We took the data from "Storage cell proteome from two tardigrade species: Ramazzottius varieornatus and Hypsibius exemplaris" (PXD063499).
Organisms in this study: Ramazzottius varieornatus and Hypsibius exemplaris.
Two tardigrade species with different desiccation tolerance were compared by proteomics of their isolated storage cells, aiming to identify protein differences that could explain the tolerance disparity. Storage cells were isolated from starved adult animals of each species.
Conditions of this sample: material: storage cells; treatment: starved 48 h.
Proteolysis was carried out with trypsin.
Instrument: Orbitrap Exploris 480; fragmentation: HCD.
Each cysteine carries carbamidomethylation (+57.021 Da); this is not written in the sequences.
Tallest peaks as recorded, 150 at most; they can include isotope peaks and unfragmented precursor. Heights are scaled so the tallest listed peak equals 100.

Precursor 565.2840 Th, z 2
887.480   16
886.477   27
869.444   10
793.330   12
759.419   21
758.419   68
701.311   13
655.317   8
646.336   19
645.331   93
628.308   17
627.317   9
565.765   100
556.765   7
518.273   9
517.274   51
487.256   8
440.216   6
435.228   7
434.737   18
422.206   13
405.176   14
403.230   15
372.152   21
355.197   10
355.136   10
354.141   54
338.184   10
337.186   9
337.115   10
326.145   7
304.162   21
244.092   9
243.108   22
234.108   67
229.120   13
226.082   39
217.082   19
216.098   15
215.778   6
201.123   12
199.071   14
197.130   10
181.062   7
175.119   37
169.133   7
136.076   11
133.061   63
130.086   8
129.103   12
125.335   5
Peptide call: ENQLQNVER
Probability correct: 0.99
Modified residues: none
Chemical formula: C45H76N16O18
Monoisotopic mass: 1128.5523 Da
Bonds covered: 7 of 8
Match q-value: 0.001
Taxon: Ramazzottius varieornatus
Peaks accounted for:
- y1, 175.12
- y2, 304.16
- y3, 403.23
- y4, 517.27
- y5, 645.33
- y6, 758.42
- y7, 886.48
- b2, 244.09
- b3, 372.15
- y5-H2O, 627.32
- y5-NH3, 628.31
- y7-NH3, 869.44
- y7-H2O^2+, 434.74
- y7-NH3^2+, 435.23
- b2-H2O, 226.08
- b3-H2O, 354.14
- a2, 216.10
- precursor-NH3^2+, 556.77
- internal VE-CO, 201.12
- internal VE, 229.12
- internal NQ, 243.11
- y4 isotope, 518.27
- y5 isotope, 646.34
- y6 isotope, 759.42
- y7 isotope, 887.48